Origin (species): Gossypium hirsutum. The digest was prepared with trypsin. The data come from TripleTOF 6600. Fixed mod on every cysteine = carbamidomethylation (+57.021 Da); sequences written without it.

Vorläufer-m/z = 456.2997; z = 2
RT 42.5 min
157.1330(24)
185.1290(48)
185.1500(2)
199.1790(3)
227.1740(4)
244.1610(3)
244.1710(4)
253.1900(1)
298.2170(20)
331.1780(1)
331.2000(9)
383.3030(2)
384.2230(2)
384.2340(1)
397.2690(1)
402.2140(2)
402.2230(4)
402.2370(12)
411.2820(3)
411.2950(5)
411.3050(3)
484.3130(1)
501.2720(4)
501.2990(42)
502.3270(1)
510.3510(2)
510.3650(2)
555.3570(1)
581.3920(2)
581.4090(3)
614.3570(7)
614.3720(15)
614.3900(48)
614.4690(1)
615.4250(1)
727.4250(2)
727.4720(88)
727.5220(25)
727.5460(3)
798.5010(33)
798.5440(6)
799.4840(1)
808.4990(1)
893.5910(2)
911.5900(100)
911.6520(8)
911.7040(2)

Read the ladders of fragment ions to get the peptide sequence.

The neutral mass calculated from the precursor m/z 456.2997 and charge 2+ is 910.585 Da.

y ions read from the C-terminal end; the starting point is water plus a proton (19.018):
y2 244.1610: +225.1432 = perhaps K + P (order unknown)
y3 331.2000: +87.0390 = S
y4 402.2370: +71.0370 = A
y5 501.2990: +99.0620 = V
y6 614.3900: +113.0910 = L/I
y7 727.4720: +113.0820 = L/I
y8 798.5010: +71.0290 = A
Delta (MH+ - last y): 113.09 = L/I

Start at 1.007 (a proton) and follow the b series from the N-terminus:
b2 185.1290: +184.1217 = perhaps A + L/I (order unknown)
b3 298.2170: +113.0880 = L/I
b4 411.2950: +113.0780 = L/I
b5 510.3650: +99.0700 = V
b6 581.4090: +71.0440 = A
Delta mass, final b ion to full peptide (MH+ minus water): 312.17 = residues not identified by this step

The steps fix LALLVAS(225.1432 Da), where a mass stands for residues that they leave open. L is written for L/I.

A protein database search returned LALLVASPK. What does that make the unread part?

225.1432 Da is PK, whose residues add up to 225.148.
Peptide mass: 910.585 Da (calculated).

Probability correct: 99%
Fragment matches: y2 244.1610; y3 331.2000; y4 402.2370; y5 501.2990; y6 614.3900; y7 727.4720; y8 798.5010; b2 185.1290; b3 298.2170; b4 411.2950; b5 510.3650; b6 581.4090; y4-18 384.2230; a2 157.1330; a4 383.3030; parent 911.5900; internal-LL-28 199.1790; internal-LL 227.1740